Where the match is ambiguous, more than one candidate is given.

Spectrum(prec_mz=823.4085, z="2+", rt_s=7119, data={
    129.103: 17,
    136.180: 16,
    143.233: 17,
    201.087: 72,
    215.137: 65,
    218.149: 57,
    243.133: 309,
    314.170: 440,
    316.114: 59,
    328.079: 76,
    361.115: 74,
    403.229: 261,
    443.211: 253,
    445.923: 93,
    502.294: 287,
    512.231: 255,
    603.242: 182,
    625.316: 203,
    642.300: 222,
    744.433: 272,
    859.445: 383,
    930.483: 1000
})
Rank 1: (+27.99)-TIAEC(+57.02)LADELVNAAK (prob. 90%)
Chemical formula: C69H116N18O26S
Monoisotopic mass: 1644.8029 Da
Mass error: -0.3 ppm
Explained intensity: 81%
Backbone bonds with an ion: 10 of 14
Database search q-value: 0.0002
Protein: Small ribosomal subunit protein uS7 domain-containing protein (CHLRE_06g290950v5, A0A2K3DQA6)
Position in protein: 157-171
Peak labels:
* 218.149 = y2
* 403.229 = y4
* 502.294 = y5
* 744.433 = y7
* 859.445 = y8
* 930.483 = y9
* 243.133 = b2
* 314.170 = b3
* 443.211 = b4
* 603.242 = b5
* 129.103 = y1-H2O
* 215.137 = a2
* 201.087 = AE internal
* 316.114 = ADE internal
* 361.115 = AEC(+57.02) internal

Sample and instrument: Source organism: Chlamydomonas reinhardtii. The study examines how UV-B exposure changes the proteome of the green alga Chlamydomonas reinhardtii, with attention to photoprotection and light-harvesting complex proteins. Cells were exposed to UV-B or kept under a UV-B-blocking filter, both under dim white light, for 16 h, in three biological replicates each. The sample: material: cells, membrane-enriched pellet; treatment: UV-B; time: 16 h; medium: High Salt Medium. Protease: trypsin. Acquired on Q Exactive HF.